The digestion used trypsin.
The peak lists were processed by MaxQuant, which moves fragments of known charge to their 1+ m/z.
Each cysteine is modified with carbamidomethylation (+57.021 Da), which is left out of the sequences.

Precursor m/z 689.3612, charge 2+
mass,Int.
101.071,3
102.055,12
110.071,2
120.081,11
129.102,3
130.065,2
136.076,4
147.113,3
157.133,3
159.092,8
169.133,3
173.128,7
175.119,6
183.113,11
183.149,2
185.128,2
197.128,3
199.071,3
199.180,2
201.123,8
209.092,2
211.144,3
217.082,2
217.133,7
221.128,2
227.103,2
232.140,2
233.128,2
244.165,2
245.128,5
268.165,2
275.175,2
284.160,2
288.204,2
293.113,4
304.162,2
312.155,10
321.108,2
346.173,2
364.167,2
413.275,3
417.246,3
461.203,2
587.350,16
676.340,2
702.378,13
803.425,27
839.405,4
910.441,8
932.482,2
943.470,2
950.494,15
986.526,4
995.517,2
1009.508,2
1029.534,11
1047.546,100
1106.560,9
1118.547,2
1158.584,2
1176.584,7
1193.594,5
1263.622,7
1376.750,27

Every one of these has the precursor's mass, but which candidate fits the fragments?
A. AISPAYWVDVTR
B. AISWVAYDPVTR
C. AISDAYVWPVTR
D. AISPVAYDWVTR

Pick D, AISPVAYDWVTR.

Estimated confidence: 98%
Fragment assignments: {"175.119": "y1", "676.340": "y5", "839.405": "y6", "910.441": "y7", "1009.508": "y8", "1106.560": "y9", "1193.594": "y10", "185.128": "b2", "702.378": "b7", "157.133": "a2", "244.165": "a3", "136.076": "Y immonium", "159.092": "W immonium"}
Looks chimeric with: LSEPFTDGLLER (2+, m/z 688.86): b2 201.123, y2 304.162, y3 417.246, y5 587.350, y7 803.425, y8 950.494, y9 1047.546, y10 1176.584, y11 1263.622